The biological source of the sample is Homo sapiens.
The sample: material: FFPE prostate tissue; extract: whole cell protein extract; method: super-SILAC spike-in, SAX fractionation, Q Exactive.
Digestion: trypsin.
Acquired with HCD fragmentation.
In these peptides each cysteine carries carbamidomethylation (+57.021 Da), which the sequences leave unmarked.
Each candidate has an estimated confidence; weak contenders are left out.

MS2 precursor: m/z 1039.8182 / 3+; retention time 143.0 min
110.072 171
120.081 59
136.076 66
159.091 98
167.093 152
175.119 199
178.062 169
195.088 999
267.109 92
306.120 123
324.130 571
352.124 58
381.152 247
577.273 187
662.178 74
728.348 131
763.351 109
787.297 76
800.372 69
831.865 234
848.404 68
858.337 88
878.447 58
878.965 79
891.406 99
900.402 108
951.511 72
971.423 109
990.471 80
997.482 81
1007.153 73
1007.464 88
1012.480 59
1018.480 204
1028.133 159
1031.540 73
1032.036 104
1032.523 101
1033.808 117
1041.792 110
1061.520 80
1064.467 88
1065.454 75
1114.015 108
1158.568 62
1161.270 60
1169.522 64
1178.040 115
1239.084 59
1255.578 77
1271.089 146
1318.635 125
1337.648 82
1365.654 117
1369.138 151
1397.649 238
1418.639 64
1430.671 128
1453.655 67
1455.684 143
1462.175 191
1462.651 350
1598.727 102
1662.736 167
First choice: GHEGPVWQVAWAHPM(+15.99)YGNILASCSYDR, 90%
PTMs: oxidation on M15 | Formula: C139H197N39O40S2 | Error: +9.8 ppm | Explained intensity: 73% | Backbone bonds with an ion: 16 of 26 | Protein match: Protein SEC13 homolog (SEC13, P55735) | Protein positions: 55-81 | Taxon: Homo sapiens | Measured neutral mass: 3116.433 Da | Order taken from the database: G1-H2, P5-V6, W11-A12, P14-M15, G17-I19, S22-D26
Ions assigned: 110.072 [immonium H]; 136.076 [immonium Y]; 159.091 [immonium W]; 167.093 [a2]; 175.119 [y1]; 195.088 [b2]; 267.109 [int. HE]; 306.120 [b3-H2O]; 324.130 [b3]; 381.152 [b4]; 577.273 [b6]; 728.348 [b13^2]; 763.351 [b7]; 787.297 [y6]; 831.865 [y14^2]; 858.337 [y7]; 891.406 [b8]; 900.402 [y15^2]; 971.423 [y8]; 990.471 [b9]; 1018.480 [precursor-CH4SO^3]; 1033.808 [precursor-H2O^3]; 1061.520 [b10]; 1064.467 [y18^2]; 1114.015 [y19^2]; 1169.522 [y20-NH3^2]; 1178.040 [y20^2]; 1239.084 [y21-CH4SO^2]; 1255.578 [y11]; 1271.089 [y21^2]; 1318.635 [b12]; 1365.654 [y24-CH4SO^2]; 1369.138 [y23^2]; 1397.649 [y24^2]; 1418.639 [y12]; 1453.655 [y25-NH3^2]; 1455.684 [b13]; 1462.175 [y25^2]; 1598.727 [y14-CH4SO]; 1662.736 [y14]